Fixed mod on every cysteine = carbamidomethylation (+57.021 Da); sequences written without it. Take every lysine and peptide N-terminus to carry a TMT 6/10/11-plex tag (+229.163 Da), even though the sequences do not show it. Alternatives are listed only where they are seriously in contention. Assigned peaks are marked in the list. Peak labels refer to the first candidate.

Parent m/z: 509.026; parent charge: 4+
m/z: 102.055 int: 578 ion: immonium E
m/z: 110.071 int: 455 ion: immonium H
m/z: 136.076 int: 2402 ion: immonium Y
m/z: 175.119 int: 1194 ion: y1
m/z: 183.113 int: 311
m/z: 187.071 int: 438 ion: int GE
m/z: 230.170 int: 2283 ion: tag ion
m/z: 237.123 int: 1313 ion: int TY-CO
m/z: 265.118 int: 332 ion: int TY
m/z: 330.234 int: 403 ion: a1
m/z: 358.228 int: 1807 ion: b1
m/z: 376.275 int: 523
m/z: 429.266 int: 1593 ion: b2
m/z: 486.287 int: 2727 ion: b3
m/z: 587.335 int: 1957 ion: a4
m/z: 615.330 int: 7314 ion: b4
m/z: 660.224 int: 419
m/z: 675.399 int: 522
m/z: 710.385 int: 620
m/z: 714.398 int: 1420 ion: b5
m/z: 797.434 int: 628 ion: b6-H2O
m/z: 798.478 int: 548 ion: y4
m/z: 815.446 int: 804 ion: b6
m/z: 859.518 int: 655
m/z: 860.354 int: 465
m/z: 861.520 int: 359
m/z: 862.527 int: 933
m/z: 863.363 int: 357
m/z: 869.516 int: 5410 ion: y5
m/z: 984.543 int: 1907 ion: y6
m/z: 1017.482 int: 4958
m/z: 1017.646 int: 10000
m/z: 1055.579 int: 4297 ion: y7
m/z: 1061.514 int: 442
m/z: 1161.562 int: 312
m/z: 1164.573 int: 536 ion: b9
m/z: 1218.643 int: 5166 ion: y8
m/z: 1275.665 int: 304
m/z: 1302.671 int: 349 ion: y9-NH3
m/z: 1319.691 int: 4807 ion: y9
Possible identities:
  QAGEVTYADAHKER [99%]
Elemental formula: C82[13C]8H143N23[15N]2O28 | Intensity explained: 71% | Organism: Homo sapiens

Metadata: organism=Homo sapiens. Experimental condition: material: esophageal biopsy; multiplexed: Barrett's esophagus, paired adjacent normal and non-Barrett's control biopsies. The enzyme used for digestion was trypsin. The data come from Q Exactive HF-X. Multiply charged fragments may be listed at their singly charged m/z, since the data were charge-deconvoluted.